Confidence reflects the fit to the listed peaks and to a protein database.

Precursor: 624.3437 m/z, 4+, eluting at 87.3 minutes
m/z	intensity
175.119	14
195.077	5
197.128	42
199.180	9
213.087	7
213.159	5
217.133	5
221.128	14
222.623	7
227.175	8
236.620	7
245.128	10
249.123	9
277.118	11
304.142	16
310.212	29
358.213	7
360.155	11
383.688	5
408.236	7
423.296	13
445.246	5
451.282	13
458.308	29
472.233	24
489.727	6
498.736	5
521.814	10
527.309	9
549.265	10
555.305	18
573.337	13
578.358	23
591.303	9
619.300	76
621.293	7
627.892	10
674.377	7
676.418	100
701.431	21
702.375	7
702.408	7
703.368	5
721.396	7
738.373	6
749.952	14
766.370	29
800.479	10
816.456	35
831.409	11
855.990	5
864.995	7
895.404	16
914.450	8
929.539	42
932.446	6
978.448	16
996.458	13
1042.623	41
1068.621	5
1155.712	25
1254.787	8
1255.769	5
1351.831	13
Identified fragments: 175.119 = y1, 197.128 = internal PV, 199.180 = internal IL-CO, 213.159 = internal VI, 217.133 = internal FP-CO, 221.128 = internal TF-CO, 227.175 = internal IL, 236.620 = b4^2+, 245.128 = internal FP, 249.123 = internal TF, 277.118 = internal FE, 304.142 = b2, 310.212 = internal PVI, 383.688 = b6^2+, 408.236 = b4-CH4SO, 423.296 = internal PVIL, 445.246 = internal TFPV, 451.282 = y12^3+, 458.308 = y4, 472.233 = b4, 489.727 = b8-H2O^2+, 498.736 = b8^2+, 521.814 = y9^2+, 555.305 = b5-CH4SO, 573.337 = y5, 578.358 = y10^2+, 591.303 = a5, 619.300 = b5, 627.892 = y11^2+, 676.418 = y12^2+, 701.431 = y6, 702.375 = b6-CH4SO, 738.373 = a6, 749.952 = y13^2+, 766.370 = b6, 800.479 = y14^2+, 816.456 = y7, 831.409 = b7-CH4SO, 855.990 = y15-H2O^2+, 864.995 = y15^2+, 895.404 = b7, 929.539 = y8, 978.448 = b8-H2O, 996.458 = b8, 1042.623 = y9, 1155.712 = y10, 1254.787 = y11, 1351.831 = y12
ID: RM[+15.9949]PAFFETFPVILIDKDGIIR
Certainty: high, 99%
PTMs: oxidation on M2
Mass error: +0.1 ppm
Matched intensity: 89%
Protein: Photosystem II CP47 reaction center protein (psbB, D1J718)
Position in protein: 359-379
Order taken from the database: R1-M2, P3-A4, G18-I20

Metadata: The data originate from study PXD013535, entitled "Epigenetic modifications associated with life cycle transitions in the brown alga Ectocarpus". The sample originates from Ectocarpus siliculosus. The sample: strain: Ec32; material: histones from isolated nuclei; extract: acid-extracted histones, SDS-PAGE gel band, protease digest. The proteins had been digested by trypsin. Instrument and fragmentation method: Q Exactive HF-X, HCD.